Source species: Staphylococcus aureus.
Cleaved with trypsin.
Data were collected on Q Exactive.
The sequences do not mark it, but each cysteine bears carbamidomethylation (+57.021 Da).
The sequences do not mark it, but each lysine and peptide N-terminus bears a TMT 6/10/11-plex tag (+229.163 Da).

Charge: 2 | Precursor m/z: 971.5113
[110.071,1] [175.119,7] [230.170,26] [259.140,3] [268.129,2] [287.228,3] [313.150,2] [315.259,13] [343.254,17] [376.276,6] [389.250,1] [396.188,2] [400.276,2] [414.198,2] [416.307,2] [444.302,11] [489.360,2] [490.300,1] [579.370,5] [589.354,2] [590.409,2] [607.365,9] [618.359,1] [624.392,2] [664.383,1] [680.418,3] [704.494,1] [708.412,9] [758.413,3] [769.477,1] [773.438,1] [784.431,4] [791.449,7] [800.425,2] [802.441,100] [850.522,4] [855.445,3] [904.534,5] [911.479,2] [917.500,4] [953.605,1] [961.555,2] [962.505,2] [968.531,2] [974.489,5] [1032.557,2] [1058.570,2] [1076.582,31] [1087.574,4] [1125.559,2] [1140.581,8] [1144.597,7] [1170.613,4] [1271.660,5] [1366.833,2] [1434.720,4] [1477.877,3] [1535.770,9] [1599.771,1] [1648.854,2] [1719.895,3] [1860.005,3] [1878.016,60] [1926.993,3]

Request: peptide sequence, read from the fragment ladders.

Charge 2+ and m/z 971.5113 put the neutral mass of the precursor at 1941.008 Da.

The y series goes from the C-terminus, and its starting value is water plus a proton (19.018):
y1 175.119: +156.101 = R
y3 389.250: +214.131 = possibly L/I + T (order not shown)
y4 490.300: +101.050 = T
y5 618.359: +128.059 = Q
y7 802.441: +184.082 = possibly P + S (order not shown)
y9 974.489: +172.048 = possibly D + G (order not shown)
y10 1087.574: +113.085 = L/I
y? 1599.771: +512.197 = a gap of unknown composition
What remains between the final y ion and the whole peptide (MH+)? 342.24 = L/I with the terminal +229.16

Take a proton (1.007) as the start and read the b series from the N-terminus:
b1 343.254: +342.247 = L/I with the terminal +229.16
b2 444.302: +101.048 = T
b3 607.365: +163.063 = Y
b4 708.412: +101.047 = T
b5 855.445: +147.033 = M(+15.99)
b6 968.531: +113.086 = L/I
b8 1140.581: +172.050 = possibly D + G (order not shown)

Combined: LTYTM[Oxidation]L{172.050}{184.082}QT{214.131}R. These steps give only the mass of each gap. I and L are not distinguished.

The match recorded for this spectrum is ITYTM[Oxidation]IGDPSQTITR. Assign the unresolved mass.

GD weighs 172.048, for the gap of 172.050.
PS weighs 184.085, for the gap of 184.082.
IT weighs 214.132, for the gap of 214.131.
Calculated mass 1941.008 Da; observed 1941.008 Da.

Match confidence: very high
Matched peaks:
175.119 y1
230.170 tag ion
259.140 y2-17
313.150 internal PSQ
315.259 a1
343.254 b1
389.250 y3
414.198 internal PSQT
416.307 a2
444.302 b2
490.300 y4
579.370 a3
589.354 b3-18
607.365 b3
618.359 y5
680.418 a4
708.412 b4
784.431 y7-18
791.449 b5-64
802.441 y7
855.445 b5
904.534 b6-64
961.555 b7-64
962.505 prec-18^2+
968.531 b6
974.489 y9
1076.582 b8-64
1087.574 y10
1140.581 b8
1170.613 y11-64
1271.660 y12-64
1434.720 b11-18
1535.770 b12-18
1599.771 y14
1648.854 b13-18